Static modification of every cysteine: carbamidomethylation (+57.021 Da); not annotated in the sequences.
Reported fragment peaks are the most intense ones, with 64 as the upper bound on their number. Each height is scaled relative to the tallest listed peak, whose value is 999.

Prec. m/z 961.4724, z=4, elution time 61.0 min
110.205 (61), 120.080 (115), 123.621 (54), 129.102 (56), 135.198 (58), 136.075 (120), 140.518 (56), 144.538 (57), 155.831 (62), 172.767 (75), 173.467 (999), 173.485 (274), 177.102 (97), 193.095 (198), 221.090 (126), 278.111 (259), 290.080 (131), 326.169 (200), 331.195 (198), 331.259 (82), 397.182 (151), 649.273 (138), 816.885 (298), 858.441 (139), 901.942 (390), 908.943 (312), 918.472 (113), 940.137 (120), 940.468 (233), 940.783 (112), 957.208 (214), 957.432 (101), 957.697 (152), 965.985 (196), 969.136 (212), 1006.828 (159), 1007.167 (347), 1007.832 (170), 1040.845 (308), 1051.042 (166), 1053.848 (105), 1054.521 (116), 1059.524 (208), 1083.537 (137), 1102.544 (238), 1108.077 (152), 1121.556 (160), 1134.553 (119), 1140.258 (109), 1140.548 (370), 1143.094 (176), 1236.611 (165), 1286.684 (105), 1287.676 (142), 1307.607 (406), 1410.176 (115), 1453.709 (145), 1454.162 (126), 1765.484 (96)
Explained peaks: 901.942: y17^2+, 1007.167: y29^3+ M+1, 278.111: b3, 940.468: y27^3+ M+1, 957.208: parent-NH3^4+, 969.136: y28^3+, 1059.524: y31^3+, 193.095: a2, 331.195: y3, 965.985: y18^2+, 1143.094: y22^2+, 1051.042: y20^2+, 1006.828: y29^3+, 649.273: b8-H2O, 221.090: b2, 136.075: imm Y, 940.137: y27^3+, 120.080: imm F, 129.102: y1-H2O
Suggested sequence: GYGFGGGAGTLSMDTGEALGIKPAGQTSHRPTNNPNPSK
ID confidence: 0.90
Elemental formula: C163H256N50O56S; Calculated monoisotopic mass: 3841.8442 Da; Error: +4.2 ppm; Share of listed intensity explained: 35%; Bond coverage: 11 of 38; Observed mass: 3841.860 Da; Residues the ladder does not order: G1-Y2, F4-A8, G9-T10, M13-E17, A18-L19, G20-I21, P23-N36, P37-K39

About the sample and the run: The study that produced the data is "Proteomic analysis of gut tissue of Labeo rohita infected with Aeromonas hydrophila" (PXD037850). This one is from Labeo rohita. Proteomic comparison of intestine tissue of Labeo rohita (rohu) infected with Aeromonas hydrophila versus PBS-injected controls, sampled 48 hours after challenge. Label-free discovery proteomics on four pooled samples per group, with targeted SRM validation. The sample: material: intestine tissue; treatment: vehicle (PBS injection); time: 48 hours post infection. Protein digestion was performed with trypsin. The fragmentation method was HCD, and the measurements were made on Orbitrap Fusion.